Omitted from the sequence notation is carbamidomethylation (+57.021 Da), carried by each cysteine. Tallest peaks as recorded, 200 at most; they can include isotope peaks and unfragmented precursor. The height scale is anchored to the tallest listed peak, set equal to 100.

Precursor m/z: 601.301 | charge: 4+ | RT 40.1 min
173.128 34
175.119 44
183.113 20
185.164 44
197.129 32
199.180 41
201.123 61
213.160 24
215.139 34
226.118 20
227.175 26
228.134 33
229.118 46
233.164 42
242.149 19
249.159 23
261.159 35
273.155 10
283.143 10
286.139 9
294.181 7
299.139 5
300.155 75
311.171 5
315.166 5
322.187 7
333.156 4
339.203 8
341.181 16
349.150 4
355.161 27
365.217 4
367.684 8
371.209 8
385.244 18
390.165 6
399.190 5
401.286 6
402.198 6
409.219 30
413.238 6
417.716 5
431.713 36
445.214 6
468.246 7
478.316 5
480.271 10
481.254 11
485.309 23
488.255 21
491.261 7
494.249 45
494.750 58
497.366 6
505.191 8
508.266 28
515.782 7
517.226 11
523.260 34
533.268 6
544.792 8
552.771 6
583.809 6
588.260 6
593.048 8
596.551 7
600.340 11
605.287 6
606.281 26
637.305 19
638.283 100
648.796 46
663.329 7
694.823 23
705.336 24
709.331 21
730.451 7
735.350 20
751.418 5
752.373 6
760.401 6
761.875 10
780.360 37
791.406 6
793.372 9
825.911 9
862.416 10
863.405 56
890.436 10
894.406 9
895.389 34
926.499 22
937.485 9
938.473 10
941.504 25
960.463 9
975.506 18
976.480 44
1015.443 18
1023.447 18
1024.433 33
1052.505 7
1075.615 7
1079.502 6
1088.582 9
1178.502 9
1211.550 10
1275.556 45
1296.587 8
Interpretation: QLFHPEQLISGKEDAAN[Deamidated]NYAR (very likely, 90%) or QLFHPEQLISGKEDAANN[Deamidated]YAR (long shot, 5%)
Share of listed intensity explained: 39%
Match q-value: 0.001
Precursor neutral mass: 2401.175 Da
Fragment annotation (first sequence): 175.12 (y1); 242.15 (b2); 273.16 (internal SGK); 315.17 (internal GKE); 349.15 (internal NYA); 355.16 (y6++); 367.68 (b6-H2O++); 371.21 (b3-H2O); 402.20 (internal SGKE); 409.22 (y3); 431.71 (b7-H2O++); 468.25 (internal PEQL); 488.26 (b8-H2O++); 508.27 (b4-H2O); 523.26 (y4); 544.79 (b9-H2O++); 605.29 (y11++); 638.28 (y5); 648.80 (y12++); 705.34 (y13++); 709.33 (y6); 735.35 (b6-NH3); 752.37 (b6); 761.88 (y14++); 780.36 (y7); 825.91 (y15++); 862.42 (b7-H2O); 863.41 (b7-NH3); 890.44 (y16++); 895.39 (y8); 975.51 (b8-H2O); 976.48 (b8-NH3); 1024.43 (y9); 1088.58 (b9-H2O); 1296.59 (y12)

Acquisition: The enzyme used for digestion was trypsin. Data were collected on Q Exactive HF.